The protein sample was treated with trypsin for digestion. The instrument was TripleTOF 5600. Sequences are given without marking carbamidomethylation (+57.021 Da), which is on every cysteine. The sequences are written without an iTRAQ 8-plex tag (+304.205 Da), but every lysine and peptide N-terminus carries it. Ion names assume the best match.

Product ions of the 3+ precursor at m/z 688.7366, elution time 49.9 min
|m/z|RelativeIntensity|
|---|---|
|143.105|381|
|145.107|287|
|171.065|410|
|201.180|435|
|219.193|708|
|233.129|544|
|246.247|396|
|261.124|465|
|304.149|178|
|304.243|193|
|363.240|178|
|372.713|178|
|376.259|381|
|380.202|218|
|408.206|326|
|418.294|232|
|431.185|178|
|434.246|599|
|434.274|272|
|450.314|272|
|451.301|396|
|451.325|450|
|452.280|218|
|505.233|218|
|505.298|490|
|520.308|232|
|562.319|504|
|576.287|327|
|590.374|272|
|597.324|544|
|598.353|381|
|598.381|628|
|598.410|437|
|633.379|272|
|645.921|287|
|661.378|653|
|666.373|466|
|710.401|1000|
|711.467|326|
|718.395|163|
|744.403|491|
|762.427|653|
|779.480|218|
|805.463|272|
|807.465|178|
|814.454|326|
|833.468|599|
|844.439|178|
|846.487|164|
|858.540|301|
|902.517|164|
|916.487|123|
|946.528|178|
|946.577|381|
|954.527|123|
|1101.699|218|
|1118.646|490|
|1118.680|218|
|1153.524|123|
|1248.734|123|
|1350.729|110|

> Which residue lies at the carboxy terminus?
Lysine [K].

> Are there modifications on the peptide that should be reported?
No.

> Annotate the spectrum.
661.378 → b4
762.427 → b5
598.381 → y2
833.468 → b6
562.319 → b3
505.298 → b2
1118.646 → y6
451.325 → y1
711.467 → y3
858.540 → y4

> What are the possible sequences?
{"AEGVTALPYFLFK": 0.99}

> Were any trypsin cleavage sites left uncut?
Missed cleavages: none.

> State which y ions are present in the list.
y1, y2, y3, y4 and y6.